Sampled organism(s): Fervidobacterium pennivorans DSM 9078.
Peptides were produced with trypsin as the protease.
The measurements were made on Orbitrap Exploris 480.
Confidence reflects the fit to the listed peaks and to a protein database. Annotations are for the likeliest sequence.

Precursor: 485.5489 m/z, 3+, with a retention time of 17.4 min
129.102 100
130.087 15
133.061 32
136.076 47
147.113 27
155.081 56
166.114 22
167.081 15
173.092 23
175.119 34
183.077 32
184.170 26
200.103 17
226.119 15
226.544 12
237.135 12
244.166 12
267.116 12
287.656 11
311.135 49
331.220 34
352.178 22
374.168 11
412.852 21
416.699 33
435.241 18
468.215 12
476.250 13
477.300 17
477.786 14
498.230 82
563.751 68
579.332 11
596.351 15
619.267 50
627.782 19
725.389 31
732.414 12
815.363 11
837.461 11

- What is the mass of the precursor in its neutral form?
  The expression (m/z − 1.00728) × 3 evaluates to 1453.625 Da.

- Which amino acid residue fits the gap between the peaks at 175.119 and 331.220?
  That is a gap of 156.101, so it matches arginine (R) (residue mass 156.101).

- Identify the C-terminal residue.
  That is arginine (R).

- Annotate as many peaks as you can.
  y1 +R 175.119; y2 +R 331.220; y2^2+ 166.114; y4^2+ +QD 287.656; y5^2+ +E 352.178; y6^2+ +E 416.699; y7^2+ +Y 498.230; y8^2+ +M 563.751; y9^2+ +Q 627.782; y6-NH3 815.363; y9-NH3^2+ 619.267; b2-H2O 183.077; b3-H2O 311.135; a2 173.092; internal-AQ 200.103; Imm-Y 136.076

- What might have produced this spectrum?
  EAQMYEEQDRR - 99%

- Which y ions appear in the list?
  y1, y2, y4, y5, y6, y7, y8 and y9.